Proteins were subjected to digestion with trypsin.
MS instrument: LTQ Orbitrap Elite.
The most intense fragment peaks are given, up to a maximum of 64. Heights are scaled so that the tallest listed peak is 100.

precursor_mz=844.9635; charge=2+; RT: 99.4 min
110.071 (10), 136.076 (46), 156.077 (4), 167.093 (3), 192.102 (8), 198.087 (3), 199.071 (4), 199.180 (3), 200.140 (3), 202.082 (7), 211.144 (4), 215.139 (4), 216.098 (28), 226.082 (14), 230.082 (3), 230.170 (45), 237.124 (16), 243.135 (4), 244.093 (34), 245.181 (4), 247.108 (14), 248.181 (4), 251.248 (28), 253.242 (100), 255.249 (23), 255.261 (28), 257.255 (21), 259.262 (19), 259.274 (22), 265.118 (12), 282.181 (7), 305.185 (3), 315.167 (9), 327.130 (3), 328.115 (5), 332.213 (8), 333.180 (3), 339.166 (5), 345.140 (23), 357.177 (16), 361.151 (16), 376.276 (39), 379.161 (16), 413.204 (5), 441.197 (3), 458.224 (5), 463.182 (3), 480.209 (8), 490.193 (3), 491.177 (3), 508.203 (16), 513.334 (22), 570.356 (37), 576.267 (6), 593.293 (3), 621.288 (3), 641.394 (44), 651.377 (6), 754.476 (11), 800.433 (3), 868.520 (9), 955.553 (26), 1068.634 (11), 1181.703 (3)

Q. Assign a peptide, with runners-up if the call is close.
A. YTNELISNIAGHK[+229.1629]
Assignment confidence: 0.99

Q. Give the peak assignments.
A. 376.276 -> y1, 513.334 -> y2, 570.356 -> y3, 641.394 -> y4, 754.476 -> y5, 868.520 -> y6, 955.553 -> y7, 1068.634 -> y8, 265.118 -> b2, 379.161 -> b3, 508.203 -> b4, 621.288 -> b5, 247.108 -> b2-H2O, 361.151 -> b3-H2O, 490.193 -> b4-H2O, 491.177 -> b4-NH3, 237.124 -> a2, 480.209 -> a4, 593.293 -> a5, 315.167 -> int ISN, 327.130 -> int TNE-H2O, 339.166 -> int NEL-H2O, 345.140 -> int TNE, 357.177 -> int NEL, 458.224 -> int TNEL, 110.071 -> imm H, 136.076 -> imm Y, 230.170 -> intact tag

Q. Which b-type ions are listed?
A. b2, b3, b4 and b5.

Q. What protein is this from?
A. Vitellinogen open beta-sheet domain-containing protein (MGAL_10B011716, A0A8B6HL13), residues 715 to 727; the same sequence is also encoded elsewhere (other genes: 1).

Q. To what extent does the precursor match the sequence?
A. Theoretical m/z = 844.9621, thus error = +1.7 ppm.

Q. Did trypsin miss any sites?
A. No missed sites.